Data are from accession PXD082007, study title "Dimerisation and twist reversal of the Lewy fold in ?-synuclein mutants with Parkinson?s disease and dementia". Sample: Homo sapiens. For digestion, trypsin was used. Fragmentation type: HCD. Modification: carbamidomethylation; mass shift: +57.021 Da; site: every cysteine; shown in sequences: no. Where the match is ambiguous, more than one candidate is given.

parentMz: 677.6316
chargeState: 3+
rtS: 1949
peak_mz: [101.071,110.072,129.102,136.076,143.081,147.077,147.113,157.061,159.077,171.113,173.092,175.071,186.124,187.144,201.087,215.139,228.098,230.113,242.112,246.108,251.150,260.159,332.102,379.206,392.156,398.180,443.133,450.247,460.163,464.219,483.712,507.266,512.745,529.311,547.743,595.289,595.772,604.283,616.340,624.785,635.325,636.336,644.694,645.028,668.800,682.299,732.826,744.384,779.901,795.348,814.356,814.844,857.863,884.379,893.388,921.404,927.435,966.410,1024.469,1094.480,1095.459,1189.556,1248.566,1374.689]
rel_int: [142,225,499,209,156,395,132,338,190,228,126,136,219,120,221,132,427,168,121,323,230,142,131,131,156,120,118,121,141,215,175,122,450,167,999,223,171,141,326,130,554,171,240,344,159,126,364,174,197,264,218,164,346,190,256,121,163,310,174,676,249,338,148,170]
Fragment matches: 147.11 is y1, 529.31 is y4, 616.34 is y5, 1248.57 is y11, 624.79 is y11^2, 682.30 is y12^2, 732.83 is y13^2, 814.36 is y14^2, 857.86 is y15^2, 893.39 is y16^2, 175.07 is b2, 246.11 is b3, 129.10 is y1-H2O, 884.38 is y16-H2O^2, 157.06 is b2-H2O, 228.10 is b3-H2O, 147.08 is a2, 230.11 is int(SAA), 136.08 is imm Y
Top candidate: SSAASYTDSSDDEVSPREK [0.99]
Mods: none | Monoisotopic mass: 2029.8712 Da | Intensity explained: 33% | Bonds covered: 10 of 18 | Measured neutral mass: 2029.873 Da